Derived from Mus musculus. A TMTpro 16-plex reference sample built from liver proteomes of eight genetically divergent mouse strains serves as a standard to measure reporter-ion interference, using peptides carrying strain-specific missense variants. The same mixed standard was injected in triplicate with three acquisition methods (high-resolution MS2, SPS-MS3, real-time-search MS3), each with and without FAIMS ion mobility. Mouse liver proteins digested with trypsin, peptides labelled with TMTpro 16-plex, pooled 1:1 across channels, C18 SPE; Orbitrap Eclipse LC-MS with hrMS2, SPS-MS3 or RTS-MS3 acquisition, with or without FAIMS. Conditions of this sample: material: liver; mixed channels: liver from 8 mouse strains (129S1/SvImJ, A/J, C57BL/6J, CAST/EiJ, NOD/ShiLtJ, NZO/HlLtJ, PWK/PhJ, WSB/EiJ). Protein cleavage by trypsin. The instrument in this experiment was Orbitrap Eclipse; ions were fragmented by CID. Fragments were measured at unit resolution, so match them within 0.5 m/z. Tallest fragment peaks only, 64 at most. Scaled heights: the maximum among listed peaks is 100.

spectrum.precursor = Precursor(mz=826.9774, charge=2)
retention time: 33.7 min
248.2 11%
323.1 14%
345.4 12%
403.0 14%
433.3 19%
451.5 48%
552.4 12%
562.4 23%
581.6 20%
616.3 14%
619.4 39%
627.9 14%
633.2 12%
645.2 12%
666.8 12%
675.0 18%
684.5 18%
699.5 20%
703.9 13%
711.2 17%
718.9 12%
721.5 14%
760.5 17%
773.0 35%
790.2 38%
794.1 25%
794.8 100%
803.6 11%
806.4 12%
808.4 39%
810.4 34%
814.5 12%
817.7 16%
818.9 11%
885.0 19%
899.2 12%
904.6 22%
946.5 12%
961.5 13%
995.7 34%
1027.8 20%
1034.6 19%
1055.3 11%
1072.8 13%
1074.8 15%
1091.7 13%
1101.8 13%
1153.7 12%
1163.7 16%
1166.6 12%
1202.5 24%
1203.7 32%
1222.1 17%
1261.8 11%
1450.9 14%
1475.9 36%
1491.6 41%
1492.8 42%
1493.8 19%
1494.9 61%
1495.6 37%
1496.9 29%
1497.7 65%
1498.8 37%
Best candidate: [+304.2071]-QEAQAELQK[+304.2071] 98%
Modifications: a TMTpro tag on the N-terminus and a TMTpro tag on K9
Calculated mass: 1651.9390 Da
Share of listed intensity explained: 12%
Bonds covered: 5 of 8
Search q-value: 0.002
From protein: Protein diaphanous homolog 2 (Diaph2, O70566)
Residues: 511-519
Order taken from the database: Q4-E6, L7-Q8
Annotation:
248.2 11% <?>
323.1 14% <?>
345.4 12% <?>
403.0 14% <?>
433.3 19% <b1>
451.5 48% <y1>
552.4 12% <?>
562.4 23% <b2>
581.6 20% <?>
616.3 14% <b3-NH3>
619.4 39% <?>
627.9 14% <?>
633.2 12% <b3>
645.2 12% <?>
666.8 12% <?>
675.0 18% <?>
684.5 18% <?>
699.5 20% <?>
703.9 13% <?>
711.2 17% <?>
718.9 12% <?>
721.5 14% <?>
760.5 17% <?>
773.0 35% <?>
790.2 38% <?>
794.1 25% <?>
794.8 100% <?>
803.6 11% <y4-H2O>
806.4 12% <?>
808.4 39% <?>
810.4 34% <?>
814.5 12% <b5-H2O>
817.7 16% <?>
818.9 11% <?>
885.0 19% <?>
899.2 12% <?>
904.6 22% <?>
946.5 12% <?>
961.5 13% <b6>
995.7 34% <?>
1027.8 20% <?>
1034.6 19% <?>
1055.3 11% <?>
1072.8 13% <?>
1074.8 15% <b7 or y7-NH3>
1091.7 13% <y7>
1101.8 13% <?>
1153.7 12% <?>
1163.7 16% <?>
1166.6 12% <?>
1202.5 24% <?>
1203.7 32% <?>
1222.1 17% <?>
1261.8 11% <?>
1450.9 14% <?>
1475.9 36% <?>
1491.6 41% <?>
1492.8 42% <?>
1493.8 19% <?>
1494.9 61% <?>
1495.6 37% <?>
1496.9 29% <?>
1497.7 65% <?>
1498.8 37% <?>